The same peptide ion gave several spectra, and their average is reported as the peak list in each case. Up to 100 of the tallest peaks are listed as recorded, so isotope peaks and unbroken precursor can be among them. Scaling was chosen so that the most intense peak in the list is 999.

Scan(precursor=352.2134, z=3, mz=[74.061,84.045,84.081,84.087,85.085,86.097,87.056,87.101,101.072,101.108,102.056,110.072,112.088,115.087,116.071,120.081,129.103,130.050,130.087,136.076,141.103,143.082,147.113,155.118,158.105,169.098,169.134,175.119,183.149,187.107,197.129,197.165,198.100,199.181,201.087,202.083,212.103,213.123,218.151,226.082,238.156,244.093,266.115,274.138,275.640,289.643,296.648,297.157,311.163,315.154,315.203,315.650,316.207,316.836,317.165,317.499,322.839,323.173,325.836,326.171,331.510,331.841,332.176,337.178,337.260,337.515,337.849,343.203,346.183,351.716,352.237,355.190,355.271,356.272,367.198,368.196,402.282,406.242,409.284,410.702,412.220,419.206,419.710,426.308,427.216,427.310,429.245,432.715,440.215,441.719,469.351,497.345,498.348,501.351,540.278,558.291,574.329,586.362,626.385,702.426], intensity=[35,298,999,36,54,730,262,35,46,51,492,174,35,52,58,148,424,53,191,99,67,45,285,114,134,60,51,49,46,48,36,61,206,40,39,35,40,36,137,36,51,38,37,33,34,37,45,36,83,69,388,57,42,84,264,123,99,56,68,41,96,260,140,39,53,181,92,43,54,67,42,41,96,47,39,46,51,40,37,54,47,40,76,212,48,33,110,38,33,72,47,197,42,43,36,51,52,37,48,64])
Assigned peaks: y1+ 147.113 | y1++ 74.061 | y2+ 218.151 | y3+ 315.203 | y3++ 158.105 | y4+ 429.245 | y5+ 558.291 | b3+ 355.271 | b4+ 426.308 | b5+ 497.345 | b6+ 626.385 | y1-H2O+ 129.103 | y1-NH3+ 130.087 | y4-NH3+ 412.220 | y5-H2O+ 540.278 | b3-H2O+ 337.260 | b3-H2O++ 169.134 | b4-NH3+ 409.284 | a1+ 101.108 | a5+ 469.351 | imm. E-H2O 84.045 | imm. K-NH3 84.081 | imm. L/I 86.097 | imm. N 87.056 | imm. E 102.056 | imm. K-NH3 isotope 85.085 | imm. L/I isotope 87.101 | y3+ isotope 316.207 | b3+ isotope 356.272 | b4+ isotope 427.310 | b5+ isotope 498.348
Call: KLIAAENPAK
Assignment confidence: 99%
Chemical formula: C47H83N13O14
Explained intensity: 55%
Bond coverage: 7 of 9
Organism: Escherichia coli
Order not fixed by the main ion series: K1-I3

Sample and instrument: Organism of origin: Escherichia coli. Fragmentation method: HCD.